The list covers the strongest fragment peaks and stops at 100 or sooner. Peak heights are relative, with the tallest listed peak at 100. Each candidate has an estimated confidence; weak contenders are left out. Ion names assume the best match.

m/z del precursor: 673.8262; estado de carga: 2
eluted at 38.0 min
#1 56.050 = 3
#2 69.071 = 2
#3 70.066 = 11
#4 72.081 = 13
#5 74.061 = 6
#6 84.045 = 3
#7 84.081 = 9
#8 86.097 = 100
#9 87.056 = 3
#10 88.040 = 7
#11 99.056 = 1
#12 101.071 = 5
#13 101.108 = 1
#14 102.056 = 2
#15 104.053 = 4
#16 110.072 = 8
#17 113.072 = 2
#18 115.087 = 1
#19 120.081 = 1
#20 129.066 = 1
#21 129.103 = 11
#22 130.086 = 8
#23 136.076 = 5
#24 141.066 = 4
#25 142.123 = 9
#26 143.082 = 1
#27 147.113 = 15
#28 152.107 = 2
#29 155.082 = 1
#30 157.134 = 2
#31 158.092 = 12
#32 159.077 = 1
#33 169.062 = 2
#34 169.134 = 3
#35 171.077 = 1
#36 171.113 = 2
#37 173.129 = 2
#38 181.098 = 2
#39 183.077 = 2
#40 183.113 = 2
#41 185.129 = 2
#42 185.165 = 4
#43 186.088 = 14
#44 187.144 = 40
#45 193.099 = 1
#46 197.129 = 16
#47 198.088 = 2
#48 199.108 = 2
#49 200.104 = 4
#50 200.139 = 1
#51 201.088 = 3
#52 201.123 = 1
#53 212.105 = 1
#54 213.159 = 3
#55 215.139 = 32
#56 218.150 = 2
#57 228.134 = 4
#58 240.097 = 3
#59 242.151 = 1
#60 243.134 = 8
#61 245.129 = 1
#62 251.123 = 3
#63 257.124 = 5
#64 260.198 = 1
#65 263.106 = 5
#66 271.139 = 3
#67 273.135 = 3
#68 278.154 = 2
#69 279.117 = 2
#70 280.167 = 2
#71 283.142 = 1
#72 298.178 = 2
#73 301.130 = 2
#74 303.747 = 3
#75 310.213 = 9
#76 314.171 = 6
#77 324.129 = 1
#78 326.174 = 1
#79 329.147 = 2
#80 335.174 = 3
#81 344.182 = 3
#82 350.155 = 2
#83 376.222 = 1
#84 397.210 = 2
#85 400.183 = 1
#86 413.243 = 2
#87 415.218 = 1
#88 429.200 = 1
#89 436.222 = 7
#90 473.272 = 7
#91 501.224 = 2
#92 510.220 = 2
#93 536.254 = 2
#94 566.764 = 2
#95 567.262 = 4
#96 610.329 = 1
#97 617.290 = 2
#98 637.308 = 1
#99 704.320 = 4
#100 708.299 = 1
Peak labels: y1 at 147.113, y2 at 278.154, y3 at 335.174, y4 at 436.222, y5 at 567.262, y6 at 704.320, y9^2+ at 510.220, y10^2+ at 566.764, y11^2+ at 617.290, b2 at 215.139, y1-H2O at 129.103, y1-NH3 at 130.086, b2-H2O at 197.129, b3-H2O at 310.213, a2 at 187.144, int. TG-H2O at 141.066, int. TG at 159.077, int. EA-H2O at 183.077, int. EA at 201.088, int. LE at 243.134, int. LEA at 314.171, int. ADH at 324.129, int. TLE-H2O at 326.174, int. TLE at 344.182, int. TLEA at 415.218, int. LEAD at 429.200, immonium T at 74.061, immonium E-H2O at 84.045, immonium K-NH3 at 84.081, immonium L/I at 86.097, immonium D at 88.040, immonium K at 101.108, immonium E at 102.056, immonium M at 104.053, immonium H at 110.072
Candidate peptides:
  ITLEADHMTGMK | 99%
Bond coverage: 9 of 11; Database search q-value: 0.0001; From protein: DUF1541 domain-containing protein (FTRO_0030530, A0A3F3HF00); Protein's organism: Fructobacillus tropaeoli; Observed mass: 1345.638 Da

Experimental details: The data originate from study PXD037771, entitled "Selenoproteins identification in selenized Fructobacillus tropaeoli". The sample analysed here came from Fructobacillus tropaeoli. Cell-free extract separated by SEC (Superdex 200) with ICP-MS detection of Se; main peak collected, reduced (DTT), alkylated (iodoacetamide), trypsin digested on filter; nanoLC C18 90 min gradient, Q Exactive HF MS/MS. Sample details: strain: CRL 2034; material: cell-free extract; medium: MRSf; time: 24 h growth; extract: size-exclusion chromatography selenium peak fraction, trypsin digest. Proteolytic enzyme: trypsin. Acquisition: HCD on Q Exactive HF.